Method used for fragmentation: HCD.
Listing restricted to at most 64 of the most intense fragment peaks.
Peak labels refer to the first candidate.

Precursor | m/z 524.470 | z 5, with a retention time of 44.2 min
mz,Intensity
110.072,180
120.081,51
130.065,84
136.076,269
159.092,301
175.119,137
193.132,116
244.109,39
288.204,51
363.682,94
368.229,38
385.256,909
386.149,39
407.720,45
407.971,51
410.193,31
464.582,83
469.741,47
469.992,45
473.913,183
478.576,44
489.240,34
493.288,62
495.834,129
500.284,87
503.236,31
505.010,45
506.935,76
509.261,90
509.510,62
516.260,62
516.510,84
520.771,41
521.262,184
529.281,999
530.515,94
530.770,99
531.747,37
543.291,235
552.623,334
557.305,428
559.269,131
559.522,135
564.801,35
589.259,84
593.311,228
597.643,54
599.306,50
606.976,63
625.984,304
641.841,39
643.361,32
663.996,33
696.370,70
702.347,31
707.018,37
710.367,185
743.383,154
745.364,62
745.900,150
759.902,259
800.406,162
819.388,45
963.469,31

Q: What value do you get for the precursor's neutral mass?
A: Mass (neutral) 2617.314 Da, computed as (m/z − 1.00728) × 5.

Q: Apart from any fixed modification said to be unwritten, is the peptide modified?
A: Yes, namely carbamylation on the N-terminus.

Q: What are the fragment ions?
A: 110.072 (imm(H)); 120.081 (imm(F)); 136.076 (imm(Y)); 159.092 (imm(W)); 175.119 (y1); 193.132 (y3^2+); 244.109 (int(GW)); 288.204 (y2); 363.682 (y6-NH3^2+); 368.229 (y3-NH3); 385.256 (y3); 473.913 (b14^3+); 478.576 (y12^3+); 500.284 (y4); 506.935 (b15^3+); 520.771 (b10-NH3^2+); 521.262 (y14^3+); 529.281 (b10^2+); 552.623 (b16^3+); 557.305 (y5); 564.801 (b11^2+); 593.311 (b12^2+); 606.976 (b17^3+); 625.984 (b18^3+); 641.841 (b13^2+); 707.018 (b20^3+); 710.367 (b14^2+); 743.383 (y6); 745.364 (b21^3+); 759.902 (b15^2+); 800.406 (y7); 963.469 (y8)

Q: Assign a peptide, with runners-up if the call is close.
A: (carb)-VAGRPLAFSDAGPHVHYGWGDPIR
Confidence: fairly high, 90%
Also possible: none

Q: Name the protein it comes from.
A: Fibroblast growth factor 19 (FGF19, O95750), residues 20 to 43.

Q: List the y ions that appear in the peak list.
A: y1, y2, y3, y4, y5, y6, y7, y8, y12 and y14.

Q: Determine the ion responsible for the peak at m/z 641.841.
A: It is b13^2+ at m/z 641.841: the first 13 residues (VAGRPLAFSDAGP), charge 2+.

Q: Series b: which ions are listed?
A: b10, b11, b12, b13, b14, b15, b16, b17, b18, b20 and b21.